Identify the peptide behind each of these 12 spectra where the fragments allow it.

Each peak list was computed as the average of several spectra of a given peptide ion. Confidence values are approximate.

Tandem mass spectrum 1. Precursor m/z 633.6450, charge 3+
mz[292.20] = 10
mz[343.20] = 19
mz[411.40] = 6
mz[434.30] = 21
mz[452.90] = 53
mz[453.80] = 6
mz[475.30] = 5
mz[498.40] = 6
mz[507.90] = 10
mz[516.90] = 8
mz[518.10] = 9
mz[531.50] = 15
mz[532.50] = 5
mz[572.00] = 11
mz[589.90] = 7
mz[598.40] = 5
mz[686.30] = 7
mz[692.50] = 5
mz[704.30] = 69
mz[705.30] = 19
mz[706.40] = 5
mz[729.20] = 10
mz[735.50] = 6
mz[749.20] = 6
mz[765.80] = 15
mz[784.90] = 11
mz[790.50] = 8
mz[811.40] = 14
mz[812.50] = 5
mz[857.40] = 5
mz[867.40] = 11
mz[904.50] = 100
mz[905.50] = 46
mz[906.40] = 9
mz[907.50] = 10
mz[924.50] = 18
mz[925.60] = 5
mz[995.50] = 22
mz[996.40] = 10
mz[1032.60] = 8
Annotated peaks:
| m/z | ion |
|---|---|
| 434.30 | b8 2+ |
| 452.90 | y8 2+ |
| 498.40 | b9 2+ |
| 507.90 | y9-H2O 2+ |
| 516.90 | y9 2+ |
| 518.10 | b5 |
| 598.40 | y10 2+ |
| 692.50 | y6 |
| 704.30 | b7 |
| 705.30 | b7 isotope |
| 735.50 | b13 2+ |
| 784.90 | b14 2+ |
| 790.50 | y7-NH3 |
| 867.40 | b8 |
| 904.50 | y8 |
| 905.50 | y8 isotope |
| 995.50 | b9 |
| 996.40 | b9 isotope |
| 1032.60 | y9 |
Peptide call: M(+15.99)ADAIDAYQPDYVVLAK [90%]
Modified residues: oxidation on M1

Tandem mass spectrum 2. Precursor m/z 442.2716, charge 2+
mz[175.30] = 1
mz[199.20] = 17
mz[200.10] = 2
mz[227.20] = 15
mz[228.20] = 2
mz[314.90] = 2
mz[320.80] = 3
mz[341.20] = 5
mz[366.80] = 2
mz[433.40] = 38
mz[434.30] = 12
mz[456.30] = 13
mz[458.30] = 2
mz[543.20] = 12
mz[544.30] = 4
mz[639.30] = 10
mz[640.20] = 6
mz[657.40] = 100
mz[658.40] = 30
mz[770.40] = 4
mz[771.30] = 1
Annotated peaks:
| m/z | ion |
|---|---|
| 199.20 | a2 |
| 227.20 | b2 |
| 433.40 | parent-H2O 2+ |
| 456.30 | y4 |
| 543.20 | y5 |
| 544.30 | y5 isotope |
| 639.30 | y6-H2O |
| 657.40 | y6 |
| 658.40 | y6 isotope |
| 770.40 | y7 |
| 771.30 | y7 isotope |
Peptide call: IINSPAIR [99%]
Modified residues: none

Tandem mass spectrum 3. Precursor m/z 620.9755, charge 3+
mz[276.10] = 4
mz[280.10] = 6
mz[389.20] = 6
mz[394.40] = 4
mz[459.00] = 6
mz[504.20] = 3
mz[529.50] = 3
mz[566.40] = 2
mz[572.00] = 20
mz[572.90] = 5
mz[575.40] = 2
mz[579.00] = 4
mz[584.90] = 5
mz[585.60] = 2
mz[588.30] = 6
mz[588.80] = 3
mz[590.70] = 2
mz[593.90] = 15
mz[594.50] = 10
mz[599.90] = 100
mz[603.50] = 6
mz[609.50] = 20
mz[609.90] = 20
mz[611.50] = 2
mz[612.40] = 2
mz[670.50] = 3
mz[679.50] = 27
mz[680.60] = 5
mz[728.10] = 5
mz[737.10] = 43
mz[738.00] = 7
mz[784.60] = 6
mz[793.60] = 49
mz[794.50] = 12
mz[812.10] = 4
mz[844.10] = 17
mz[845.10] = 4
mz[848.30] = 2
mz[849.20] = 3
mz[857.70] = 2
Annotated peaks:
| m/z | ion |
|---|---|
| 276.10 | b2 |
| 389.20 | b3 |
| 459.00 | y7 2+ |
| 504.20 | b4 |
| 572.00 | y9 2+ |
| 594.50 | b10 2+ |
| 679.50 | y11 2+ |
| 737.10 | y12 2+ |
| 793.60 | y13 2+ |
| 844.10 | b14 2+ |
| 857.70 | y14 2+ |
Peptide call: M(+15.99)QIDSKPEELDRLDR [99%]
Modified residues: oxidation on M1

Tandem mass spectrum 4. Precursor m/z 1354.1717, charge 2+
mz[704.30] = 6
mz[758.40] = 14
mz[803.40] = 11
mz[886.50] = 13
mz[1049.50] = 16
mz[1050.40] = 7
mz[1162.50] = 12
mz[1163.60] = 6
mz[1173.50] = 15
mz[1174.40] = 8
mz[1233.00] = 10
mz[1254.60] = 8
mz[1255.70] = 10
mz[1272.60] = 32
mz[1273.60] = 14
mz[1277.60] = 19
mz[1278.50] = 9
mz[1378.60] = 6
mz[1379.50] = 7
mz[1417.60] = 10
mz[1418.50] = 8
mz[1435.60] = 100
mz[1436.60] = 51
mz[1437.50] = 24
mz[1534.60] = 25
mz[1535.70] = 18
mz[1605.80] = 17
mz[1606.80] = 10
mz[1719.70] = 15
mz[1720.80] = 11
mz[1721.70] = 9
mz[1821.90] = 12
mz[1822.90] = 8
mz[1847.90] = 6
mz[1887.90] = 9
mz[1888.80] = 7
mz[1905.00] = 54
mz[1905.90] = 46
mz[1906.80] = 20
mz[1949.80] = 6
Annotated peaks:
| m/z | ion |
|---|---|
| 704.30 | b7 |
| 758.40 | y6 |
| 803.40 | b8 |
| 886.50 | y7 |
| 1049.50 | y8 |
| 1050.40 | y8 isotope |
| 1162.50 | y9 |
| 1163.60 | y9 isotope |
| 1173.50 | b12 |
| 1174.40 | b12 isotope |
| 1233.00 | y23 2+ |
| 1254.60 | b13-H2O |
| 1255.70 | b13-NH3 |
| 1272.60 | b13 |
| 1273.60 | b13 isotope |
| 1277.60 | y10 |
| 1278.50 | y10 isotope |
| 1378.60 | y11 |
| 1379.50 | y11 isotope |
| 1417.60 | y12-H2O |
| 1418.50 | y12-H2O isotope |
| 1435.60 | y12 |
| 1436.60 | y12 isotope |
| 1534.60 | y13 |
| 1535.70 | y13 isotope |
| 1605.80 | y14 |
| 1606.80 | y14 isotope |
| 1719.70 | y15 |
| 1720.80 | y15 isotope |
| 1821.90 | b18 |
| 1822.90 | b18 isotope |
| 1847.90 | y16 |
| 1887.90 | y17-NH3 |
| 1888.80 | y17-NH3 isotope |
| 1905.00 | y17 |
| 1905.90 | y17 isotope |
| 1949.80 | b19 |
Peptide call: IEAGYVAVGQNAVGTDLYQWDNVPK [99%]
Modified residues: none

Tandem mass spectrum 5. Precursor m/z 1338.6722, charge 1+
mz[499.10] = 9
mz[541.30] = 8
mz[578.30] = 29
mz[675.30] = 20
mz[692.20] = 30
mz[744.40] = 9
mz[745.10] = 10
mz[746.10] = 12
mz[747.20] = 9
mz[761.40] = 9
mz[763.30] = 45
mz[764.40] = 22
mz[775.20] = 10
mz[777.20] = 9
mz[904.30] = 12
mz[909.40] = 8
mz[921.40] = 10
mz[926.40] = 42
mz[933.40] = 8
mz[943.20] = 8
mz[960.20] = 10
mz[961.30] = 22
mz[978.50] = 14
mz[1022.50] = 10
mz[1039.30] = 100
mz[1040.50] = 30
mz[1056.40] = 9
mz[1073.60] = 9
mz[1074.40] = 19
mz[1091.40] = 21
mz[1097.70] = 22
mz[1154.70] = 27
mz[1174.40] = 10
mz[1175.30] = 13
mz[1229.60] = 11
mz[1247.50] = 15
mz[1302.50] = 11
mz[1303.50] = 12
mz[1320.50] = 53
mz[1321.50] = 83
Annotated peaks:
| m/z | ion |
|---|---|
| 578.30 | y5 |
| 692.20 | y6 |
| 761.40 | b7 |
| 763.30 | y7 |
| 764.40 | y7 isotope |
| 921.40 | b8 |
| 926.40 | y8 |
| 978.50 | b9 |
| 1039.30 | y9 |
| 1040.50 | y9 isotope |
| 1073.60 | b10-H2O |
| 1091.40 | b10 |
| 1154.70 | y10 |
| 1174.40 | b11-H2O |
| 1320.50 | parent-H2O |
Peptide call: IADIYANC(+57.02)GITK [99%]
Modified residues: carbamidomethylation on C8

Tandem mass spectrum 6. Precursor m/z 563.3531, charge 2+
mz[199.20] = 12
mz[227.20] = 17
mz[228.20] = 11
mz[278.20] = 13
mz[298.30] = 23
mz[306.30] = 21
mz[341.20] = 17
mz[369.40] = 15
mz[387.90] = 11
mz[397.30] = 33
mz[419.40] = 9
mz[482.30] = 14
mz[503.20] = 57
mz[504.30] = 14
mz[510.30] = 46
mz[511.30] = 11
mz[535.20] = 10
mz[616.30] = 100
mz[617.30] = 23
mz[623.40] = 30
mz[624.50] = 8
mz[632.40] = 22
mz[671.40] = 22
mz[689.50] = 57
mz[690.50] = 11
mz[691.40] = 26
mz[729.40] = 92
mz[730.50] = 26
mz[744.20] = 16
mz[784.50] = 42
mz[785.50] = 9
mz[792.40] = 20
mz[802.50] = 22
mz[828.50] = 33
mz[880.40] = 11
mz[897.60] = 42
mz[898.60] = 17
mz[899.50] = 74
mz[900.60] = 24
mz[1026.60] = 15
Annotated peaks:
| m/z | ion |
|---|---|
| 199.20 | a2 |
| 227.20 | b2 |
| 298.30 | b3 |
| 397.30 | b4 |
| 482.30 | a5 |
| 503.20 | y5 |
| 504.30 | y5 isotope |
| 510.30 | b5 |
| 511.30 | b5 isotope |
| 616.30 | y6 |
| 617.30 | y6 isotope |
| 623.40 | b6 |
| 624.50 | b6 isotope |
| 729.40 | y7 |
| 730.50 | y7 isotope |
| 828.50 | y8 |
| 899.50 | y9 |
| 900.60 | y9 isotope |
Peptide call: LLAVLLNNAGK [99%]
Modified residues: none

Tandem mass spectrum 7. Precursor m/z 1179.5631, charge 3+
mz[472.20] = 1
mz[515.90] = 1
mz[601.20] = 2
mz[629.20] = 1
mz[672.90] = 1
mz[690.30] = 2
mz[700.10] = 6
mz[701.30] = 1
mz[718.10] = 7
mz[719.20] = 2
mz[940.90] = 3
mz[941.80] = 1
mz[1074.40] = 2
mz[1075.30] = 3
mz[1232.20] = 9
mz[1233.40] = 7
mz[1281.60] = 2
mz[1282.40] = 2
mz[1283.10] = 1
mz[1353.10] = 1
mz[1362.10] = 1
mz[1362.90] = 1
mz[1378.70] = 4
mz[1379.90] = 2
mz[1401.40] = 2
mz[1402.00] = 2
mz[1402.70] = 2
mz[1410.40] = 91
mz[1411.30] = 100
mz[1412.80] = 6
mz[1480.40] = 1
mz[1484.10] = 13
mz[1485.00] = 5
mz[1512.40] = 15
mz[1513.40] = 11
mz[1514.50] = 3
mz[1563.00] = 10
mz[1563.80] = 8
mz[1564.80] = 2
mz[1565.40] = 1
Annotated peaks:
| m/z | ion |
|---|---|
| 1232.20 | y23 2+ |
| 1401.40 | y26-H2O 2+ |
| 1410.40 | y26 2+ |
| 1484.10 | y27 2+ |
| 1512.40 | y28 2+ |
| 1563.00 | y29 2+ |
Peptide call: LAEVTGFPC(+57.02)VPAEDLIEATSDC(+57.02)GAYVM(+15.99)VHGALK [90%]
Modified residues: carbamidomethylation on C9, carbamidomethylation on C22 and oxidation on M27

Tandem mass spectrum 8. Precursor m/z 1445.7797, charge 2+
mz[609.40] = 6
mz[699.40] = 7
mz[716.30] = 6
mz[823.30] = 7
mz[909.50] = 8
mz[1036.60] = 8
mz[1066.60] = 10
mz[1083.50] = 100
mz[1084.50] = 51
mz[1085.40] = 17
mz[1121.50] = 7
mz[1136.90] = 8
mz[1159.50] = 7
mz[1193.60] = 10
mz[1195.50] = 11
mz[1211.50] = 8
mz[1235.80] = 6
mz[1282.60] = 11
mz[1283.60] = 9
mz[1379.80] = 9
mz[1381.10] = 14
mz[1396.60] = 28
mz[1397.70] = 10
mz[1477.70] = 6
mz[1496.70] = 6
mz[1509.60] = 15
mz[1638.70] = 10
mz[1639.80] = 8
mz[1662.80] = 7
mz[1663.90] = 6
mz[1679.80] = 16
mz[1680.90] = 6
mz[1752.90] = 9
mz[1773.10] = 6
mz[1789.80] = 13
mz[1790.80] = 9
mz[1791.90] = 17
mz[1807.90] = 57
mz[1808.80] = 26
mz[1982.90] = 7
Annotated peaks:
| m/z | ion |
|---|---|
| 716.30 | y6 |
| 909.50 | b9 |
| 1083.50 | y10 |
| 1084.50 | y10 isotope |
| 1121.50 | b11-H2O |
| 1159.50 | y22-H2O 2+ |
| 1193.60 | y11-H2O |
| 1211.50 | y11 |
| 1235.80 | b12-NH3 |
| 1282.60 | y12 |
| 1283.60 | y12 isotope |
| 1396.60 | y13 |
| 1397.70 | y13 isotope |
| 1477.70 | b14-NH3 |
| 1509.60 | y14 |
| 1638.70 | y15 |
| 1639.80 | y15 isotope |
| 1662.80 | b16-NH3 |
| 1663.90 | b16-NH3 isotope |
| 1679.80 | b16 |
| 1680.90 | b16 isotope |
| 1789.80 | b17-H2O |
| 1790.80 | b17-H2O isotope |
| 1807.90 | b17 |
| 1808.80 | b17 isotope |
Peptide call: LLLTNPLGSTELELNAQPGNVQLVDNK [90%]
Modified residues: none

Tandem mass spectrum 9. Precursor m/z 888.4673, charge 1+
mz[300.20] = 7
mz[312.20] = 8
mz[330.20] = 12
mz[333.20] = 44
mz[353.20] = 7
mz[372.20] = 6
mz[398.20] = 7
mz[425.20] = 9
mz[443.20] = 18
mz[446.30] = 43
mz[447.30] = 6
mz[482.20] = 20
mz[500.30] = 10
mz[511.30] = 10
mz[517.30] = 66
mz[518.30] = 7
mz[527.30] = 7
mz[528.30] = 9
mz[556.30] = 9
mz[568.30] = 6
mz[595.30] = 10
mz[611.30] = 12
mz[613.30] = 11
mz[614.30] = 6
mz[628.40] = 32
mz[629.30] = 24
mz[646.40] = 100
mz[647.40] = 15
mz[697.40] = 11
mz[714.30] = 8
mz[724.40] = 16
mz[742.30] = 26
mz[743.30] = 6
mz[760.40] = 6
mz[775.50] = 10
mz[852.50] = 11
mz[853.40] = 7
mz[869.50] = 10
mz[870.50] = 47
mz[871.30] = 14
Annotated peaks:
| m/z | ion |
|---|---|
| 333.20 | y3 |
| 425.20 | b4-H2O |
| 443.20 | b4 |
| 446.30 | y4 |
| 447.30 | y4 isotope |
| 500.30 | y5-NH3 |
| 517.30 | y5 |
| 518.30 | y5 isotope |
| 528.30 | a5 |
| 556.30 | b5 |
| 595.30 | b6-H2O |
| 613.30 | b6 |
| 614.30 | b6 isotope |
| 628.40 | y6-H2O |
| 646.40 | y6 |
| 647.40 | y6 isotope |
| 714.30 | a7 |
| 724.40 | b7-H2O |
| 742.30 | b7 |
| 743.30 | b7 isotope |
| 870.50 | parent-H2O |
Peptide call: IEEALGEK [99%]
Modified residues: none

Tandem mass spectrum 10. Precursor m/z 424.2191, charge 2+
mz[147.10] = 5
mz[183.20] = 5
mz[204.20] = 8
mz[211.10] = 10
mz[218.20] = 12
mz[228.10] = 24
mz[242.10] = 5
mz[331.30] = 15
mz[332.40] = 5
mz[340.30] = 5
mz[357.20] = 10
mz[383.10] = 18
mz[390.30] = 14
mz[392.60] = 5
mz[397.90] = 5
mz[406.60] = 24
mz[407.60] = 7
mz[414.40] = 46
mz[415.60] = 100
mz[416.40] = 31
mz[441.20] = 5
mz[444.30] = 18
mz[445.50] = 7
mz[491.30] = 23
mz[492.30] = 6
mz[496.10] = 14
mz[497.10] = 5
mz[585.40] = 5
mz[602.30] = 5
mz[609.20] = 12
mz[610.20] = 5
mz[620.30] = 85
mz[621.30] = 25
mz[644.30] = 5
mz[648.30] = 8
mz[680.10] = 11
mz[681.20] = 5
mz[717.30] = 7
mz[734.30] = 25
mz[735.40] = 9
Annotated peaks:
| m/z | ion |
|---|---|
| 147.10 | y1 |
| 204.20 | y2 |
| 211.10 | b2-NH3 |
| 228.10 | b2 |
| 340.30 | b3-NH3 |
| 357.20 | b3 |
| 390.30 | y3 |
| 415.60 | parent-H2O 2+ |
| 441.20 | b4-NH3 |
| 491.30 | y4 |
| 492.30 | y4 isotope |
| 602.30 | y5-H2O |
| 620.30 | y5 |
| 621.30 | y5 isotope |
| 644.30 | b5 |
| 717.30 | y6-NH3 |
| 734.30 | y6 |
| 735.40 | y6 isotope |
Peptide call: LNETWGK [99%]
Modified residues: none

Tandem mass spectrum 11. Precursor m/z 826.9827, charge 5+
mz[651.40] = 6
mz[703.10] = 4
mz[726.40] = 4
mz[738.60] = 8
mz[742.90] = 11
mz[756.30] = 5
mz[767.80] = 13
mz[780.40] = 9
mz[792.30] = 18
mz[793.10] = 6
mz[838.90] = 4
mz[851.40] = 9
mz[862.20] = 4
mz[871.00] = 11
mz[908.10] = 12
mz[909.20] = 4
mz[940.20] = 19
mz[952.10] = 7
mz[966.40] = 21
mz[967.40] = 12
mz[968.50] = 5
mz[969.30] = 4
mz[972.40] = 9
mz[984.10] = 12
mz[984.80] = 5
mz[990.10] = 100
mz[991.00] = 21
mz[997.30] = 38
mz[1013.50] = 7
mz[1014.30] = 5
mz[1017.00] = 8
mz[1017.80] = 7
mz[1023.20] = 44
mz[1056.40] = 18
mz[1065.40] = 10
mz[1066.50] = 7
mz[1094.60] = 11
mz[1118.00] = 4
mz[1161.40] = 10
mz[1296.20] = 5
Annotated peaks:
| m/z | ion |
|---|---|
| 651.40 | y5 |
| 780.40 | y6 |
| 851.40 | y7 |
| 966.40 | y8 |
| 967.40 | y8 isotope |
| 990.10 | b28 3+ |
| 1023.20 | b29 3+ |
| 1065.40 | y9 |
| 1066.50 | y9 isotope |
Peptide call: LM(+15.99)EIAQQQHAQQQTAGADASANNAKDDDVVDAEFEEVK [60%]

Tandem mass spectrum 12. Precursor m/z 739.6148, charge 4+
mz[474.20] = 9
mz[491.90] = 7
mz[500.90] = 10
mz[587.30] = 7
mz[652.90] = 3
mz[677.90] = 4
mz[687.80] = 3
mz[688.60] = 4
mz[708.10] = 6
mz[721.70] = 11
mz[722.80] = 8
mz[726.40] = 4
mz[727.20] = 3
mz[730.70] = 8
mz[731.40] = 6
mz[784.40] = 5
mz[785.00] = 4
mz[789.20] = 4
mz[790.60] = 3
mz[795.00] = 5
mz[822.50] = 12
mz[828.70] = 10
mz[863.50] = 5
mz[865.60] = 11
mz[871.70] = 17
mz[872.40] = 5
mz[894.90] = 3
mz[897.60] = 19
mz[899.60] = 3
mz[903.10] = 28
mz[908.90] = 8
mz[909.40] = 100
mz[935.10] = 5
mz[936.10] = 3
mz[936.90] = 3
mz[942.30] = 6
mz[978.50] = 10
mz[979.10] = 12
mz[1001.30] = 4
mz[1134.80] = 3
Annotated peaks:
| m/z | ion |
|---|---|
| 474.20 | y4 |
| 500.90 | y10 2+ |
| 587.30 | y5 |
| 828.70 | y24 3+ |
| 871.70 | y25 3+ |
| 897.60 | b8 |
| 909.40 | y26 3+ |
| 935.10 | b17 2+ |
| 978.50 | b18 2+ |
Peptide call: MVLETGEHPGALKDMVC(+57.02)SPGGTTIEAVR [99%]
Modified residues: carbamidomethylation on C17

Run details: Origin (species): Escherichia coli. Fragmentation used: CID. Fragment m/z values are accurate only to about 0.5.